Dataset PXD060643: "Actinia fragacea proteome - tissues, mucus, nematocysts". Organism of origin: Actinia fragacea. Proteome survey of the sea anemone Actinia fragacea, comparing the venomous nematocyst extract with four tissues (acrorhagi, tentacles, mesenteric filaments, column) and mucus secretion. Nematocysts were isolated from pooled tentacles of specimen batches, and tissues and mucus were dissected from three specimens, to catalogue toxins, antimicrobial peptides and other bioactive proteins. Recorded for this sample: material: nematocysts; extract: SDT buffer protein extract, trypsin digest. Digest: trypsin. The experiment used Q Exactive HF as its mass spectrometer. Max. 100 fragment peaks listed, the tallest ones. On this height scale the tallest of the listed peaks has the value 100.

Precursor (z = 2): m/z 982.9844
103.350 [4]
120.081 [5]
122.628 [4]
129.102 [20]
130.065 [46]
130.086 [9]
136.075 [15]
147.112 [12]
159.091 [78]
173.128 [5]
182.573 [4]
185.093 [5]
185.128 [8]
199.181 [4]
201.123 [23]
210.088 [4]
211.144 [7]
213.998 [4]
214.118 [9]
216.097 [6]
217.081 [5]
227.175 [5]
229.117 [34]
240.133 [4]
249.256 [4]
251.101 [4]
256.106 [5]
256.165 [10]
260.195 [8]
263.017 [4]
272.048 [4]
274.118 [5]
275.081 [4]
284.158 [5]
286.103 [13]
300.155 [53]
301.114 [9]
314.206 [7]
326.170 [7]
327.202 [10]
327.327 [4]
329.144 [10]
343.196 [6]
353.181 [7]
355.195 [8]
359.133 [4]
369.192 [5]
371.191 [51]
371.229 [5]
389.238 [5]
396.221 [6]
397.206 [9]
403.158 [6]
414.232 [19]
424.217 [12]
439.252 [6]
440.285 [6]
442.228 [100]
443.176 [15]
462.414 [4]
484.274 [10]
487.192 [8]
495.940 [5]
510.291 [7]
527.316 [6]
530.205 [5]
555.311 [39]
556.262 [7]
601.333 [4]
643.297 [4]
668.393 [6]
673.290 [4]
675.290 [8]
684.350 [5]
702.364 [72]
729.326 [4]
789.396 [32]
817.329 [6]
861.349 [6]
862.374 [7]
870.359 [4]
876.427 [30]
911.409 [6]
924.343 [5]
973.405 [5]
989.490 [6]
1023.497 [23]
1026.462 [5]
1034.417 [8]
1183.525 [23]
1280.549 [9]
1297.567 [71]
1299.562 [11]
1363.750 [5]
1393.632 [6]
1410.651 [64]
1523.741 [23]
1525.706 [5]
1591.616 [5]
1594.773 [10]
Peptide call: DLAAAILNC[Carbamidomethyl]FSSPSEEIK, 0.99
Theoretical neutral mass: 1963.9561 Da
Precursor mass error: -0.9 ppm
Explained intensity: 66%
Backbone bonds with an ion: 14 of 17
Protein: Cullin-associated NEDD8-dissociated protein 1-like isoform X1 (LOC116298808, A0A6P8I7D8)
Position in protein: 854-871
Measured neutral mass: 1963.954 Da
Peak identities: 120.081 (imm(F)), 129.102 (y1-H2O), 130.086 (y1-NH3), 147.112 (y1), 185.093 (internal-SP), 185.128 (internal-LA), 199.181 (internal-IL-CO), 201.123 (a2), 214.118 (internal-AAA), 217.081 (internal-SE), 227.175 (internal-IL), 229.117 (b2), 256.165 (internal-LAA), 260.195 (y2), 275.081 (internal-NC[Carbamidomethyl]), 300.155 (b3), 327.202 (internal-LAAA), 343.196 (a4), 353.181 (b4-H2O), 371.191 (b4), 371.229 (y3-H2O), 389.238 (y3), 414.232 (a5), 424.217 (b5-H2O), 442.228 (b5), 443.176 (internal-PSEE), 527.316 (a6), 555.311 (b6), 556.262 (internal-PSEEI), 668.393 (b7), 684.350 (y6-H2O), 702.364 (y6), 789.396 (y7), 876.427 (y8), 1023.497 (y9), 1183.525 (y10), 1280.549 (y11-NH3), 1297.567 (y11), 1393.632 (y12-NH3), 1410.651 (y12), 1523.741 (y13), 1594.773 (y14)